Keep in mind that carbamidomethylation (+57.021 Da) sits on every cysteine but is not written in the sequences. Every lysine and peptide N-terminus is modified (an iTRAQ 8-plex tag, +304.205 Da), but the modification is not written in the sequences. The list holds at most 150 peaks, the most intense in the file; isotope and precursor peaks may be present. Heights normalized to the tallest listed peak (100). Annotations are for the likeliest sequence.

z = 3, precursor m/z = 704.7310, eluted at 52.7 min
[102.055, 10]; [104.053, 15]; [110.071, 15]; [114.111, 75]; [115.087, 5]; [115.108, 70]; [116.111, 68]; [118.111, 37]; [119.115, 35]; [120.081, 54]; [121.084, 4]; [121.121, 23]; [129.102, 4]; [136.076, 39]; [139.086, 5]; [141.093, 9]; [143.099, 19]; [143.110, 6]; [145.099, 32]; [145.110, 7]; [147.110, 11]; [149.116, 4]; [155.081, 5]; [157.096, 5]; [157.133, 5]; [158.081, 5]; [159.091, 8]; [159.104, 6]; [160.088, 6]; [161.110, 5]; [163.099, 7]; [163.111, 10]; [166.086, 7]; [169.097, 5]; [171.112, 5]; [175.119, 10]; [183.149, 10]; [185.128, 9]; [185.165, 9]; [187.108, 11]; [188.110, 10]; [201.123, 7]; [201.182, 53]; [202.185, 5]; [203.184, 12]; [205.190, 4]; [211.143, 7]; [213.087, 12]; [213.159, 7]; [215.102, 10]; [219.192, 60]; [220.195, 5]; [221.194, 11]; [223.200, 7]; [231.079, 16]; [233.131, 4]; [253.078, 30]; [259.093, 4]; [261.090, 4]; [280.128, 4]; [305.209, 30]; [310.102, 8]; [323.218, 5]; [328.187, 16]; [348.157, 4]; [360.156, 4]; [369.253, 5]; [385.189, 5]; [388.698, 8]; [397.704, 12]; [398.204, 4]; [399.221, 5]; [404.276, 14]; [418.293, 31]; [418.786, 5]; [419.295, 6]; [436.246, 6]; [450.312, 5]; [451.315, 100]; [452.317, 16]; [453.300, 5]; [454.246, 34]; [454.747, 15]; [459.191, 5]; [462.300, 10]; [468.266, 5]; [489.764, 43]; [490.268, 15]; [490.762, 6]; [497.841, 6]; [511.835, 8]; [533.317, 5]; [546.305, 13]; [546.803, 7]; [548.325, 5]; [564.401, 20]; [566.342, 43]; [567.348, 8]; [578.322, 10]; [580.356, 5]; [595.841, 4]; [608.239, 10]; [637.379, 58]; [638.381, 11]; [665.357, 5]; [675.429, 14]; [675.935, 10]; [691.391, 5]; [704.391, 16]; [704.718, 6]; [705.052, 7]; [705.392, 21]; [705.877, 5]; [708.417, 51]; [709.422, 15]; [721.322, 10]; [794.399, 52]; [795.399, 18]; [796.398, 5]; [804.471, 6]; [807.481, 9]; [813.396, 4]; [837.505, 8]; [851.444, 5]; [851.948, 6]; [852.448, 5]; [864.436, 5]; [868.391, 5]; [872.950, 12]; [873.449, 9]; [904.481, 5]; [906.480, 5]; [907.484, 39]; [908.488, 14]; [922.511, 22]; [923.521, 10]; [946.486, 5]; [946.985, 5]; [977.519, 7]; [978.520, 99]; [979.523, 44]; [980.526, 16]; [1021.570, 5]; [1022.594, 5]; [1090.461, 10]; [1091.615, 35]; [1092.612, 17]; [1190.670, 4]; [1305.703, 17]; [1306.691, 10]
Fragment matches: y1 (451.315) | y2 (566.342) | y3 (637.379) | y4 (708.417) | y5 (807.481) | y6 (922.511) | y7 (1021.570) | b1 (418.293) | b2 (578.322) | b3 (665.357) | b4 (794.399) | b5 (907.484) | b6 (978.520) | b7 (1091.615) | b8 (1190.670) | b9 (1305.703) | y2-H2O (548.325) | y4-NH3 (691.391) | int LVD (328.187) | int ALVD (399.221) | imm E (102.055) | cleaved tag (305.209) | reporter (114.111) | reporter (115.108) | reporter (116.111) | reporter (118.111) | reporter (119.115) | reporter (121.121) | b1 M+1 (419.295) | y1 M+1 (452.317) | y2 M+1 (567.348) | y3 M+1 (638.381) | y4 M+1 (709.422) | b4 M+1 (795.399) | b4 M+2 (796.398) | b5 M+1 (908.488) | y6 M+1 (923.521) | b6 M+1 (979.523) | b6 M+2 (980.526) | b7 M+1 (1092.612)
Possible identities:
1) ICSELALVDVAADK, probability 0.99
Chemical formula: C78[13C]14H158N22[15N]2O29S
Theoretical neutral mass: 2111.1758 Da
Error: -2.2 ppm
Explained intensity: 50%
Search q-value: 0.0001
Observed mass: 2111.171 Da
Order not fixed by the main ion series: none

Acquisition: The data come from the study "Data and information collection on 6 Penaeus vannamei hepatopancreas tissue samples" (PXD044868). Sampled organism(s): Penaeus vannamei. Experimental condition: material: hepatopancreas; treatment: white spot syndrome virus infection; time: 12 h post infection. The enzyme used for digestion was trypsin. Data were collected on Q Exactive HF.